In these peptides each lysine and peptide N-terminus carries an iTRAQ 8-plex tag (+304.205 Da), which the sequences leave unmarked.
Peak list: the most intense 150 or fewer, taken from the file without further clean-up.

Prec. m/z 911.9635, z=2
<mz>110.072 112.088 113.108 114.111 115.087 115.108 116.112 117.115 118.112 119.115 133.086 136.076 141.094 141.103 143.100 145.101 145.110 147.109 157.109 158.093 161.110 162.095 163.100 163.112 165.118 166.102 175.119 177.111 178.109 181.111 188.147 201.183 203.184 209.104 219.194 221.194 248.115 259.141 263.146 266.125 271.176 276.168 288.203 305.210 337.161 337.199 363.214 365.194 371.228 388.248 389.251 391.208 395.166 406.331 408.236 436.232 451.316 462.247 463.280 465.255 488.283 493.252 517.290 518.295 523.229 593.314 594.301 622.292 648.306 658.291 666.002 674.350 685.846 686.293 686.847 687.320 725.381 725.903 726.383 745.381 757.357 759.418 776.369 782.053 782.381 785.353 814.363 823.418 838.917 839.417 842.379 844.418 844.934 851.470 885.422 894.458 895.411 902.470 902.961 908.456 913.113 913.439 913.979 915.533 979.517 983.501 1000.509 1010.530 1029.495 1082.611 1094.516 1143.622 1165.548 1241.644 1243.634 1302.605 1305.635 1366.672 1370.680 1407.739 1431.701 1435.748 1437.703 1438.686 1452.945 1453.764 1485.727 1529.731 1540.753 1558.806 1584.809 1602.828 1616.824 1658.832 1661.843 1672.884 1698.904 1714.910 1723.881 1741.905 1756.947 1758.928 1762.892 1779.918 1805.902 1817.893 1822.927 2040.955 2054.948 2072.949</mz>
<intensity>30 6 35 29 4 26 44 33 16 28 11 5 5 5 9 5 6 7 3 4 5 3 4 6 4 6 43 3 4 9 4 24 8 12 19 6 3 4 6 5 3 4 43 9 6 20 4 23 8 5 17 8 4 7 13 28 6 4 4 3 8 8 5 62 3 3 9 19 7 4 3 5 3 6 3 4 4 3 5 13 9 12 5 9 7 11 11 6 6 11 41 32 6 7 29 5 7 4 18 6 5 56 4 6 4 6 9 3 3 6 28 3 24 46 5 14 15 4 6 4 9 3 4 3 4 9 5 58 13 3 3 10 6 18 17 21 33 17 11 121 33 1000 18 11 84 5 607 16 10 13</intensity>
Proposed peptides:
* M(ox)ELERPGGN(deam)EITR: 0.60
* something else: 0.40
Neutral mass: 1821.912 Da
Explained peaks: immonium R-NH3 112.088; reporter 113.108; reporter 114.111; reporter 115.108; reporter 116.112; reporter 117.115; reporter 118.112; reporter 119.115; y1-H2O 157.109; y1-NH3 158.093; y1 175.119; y2-NH3 259.141; y2 276.168; y6-NH3++ 337.161; y3 389.251; b2-CH4SO 517.290; y4 518.295; b4-CH4SO 759.418; b4 823.418; y8 844.418; precursor-H2O++ 902.961; b5 979.517; y9-NH3 983.501; y9 1000.509; b9-CH4SO 1241.644; b9 1305.635; b10-CH4SO 1370.680; b12-CH4SO 1584.809; precursor 1822.927

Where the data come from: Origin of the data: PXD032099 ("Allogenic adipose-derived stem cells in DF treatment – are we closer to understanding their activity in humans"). Material from Homo sapiens was analysed. Conditions of this sample: material: wound scraping; clinical group: neuropathic diabetic foot ulcer. Digestion of the proteins employed trypsin. Data were collected on Q Exactive. Note that fragments of known charge are reported as if singly charged.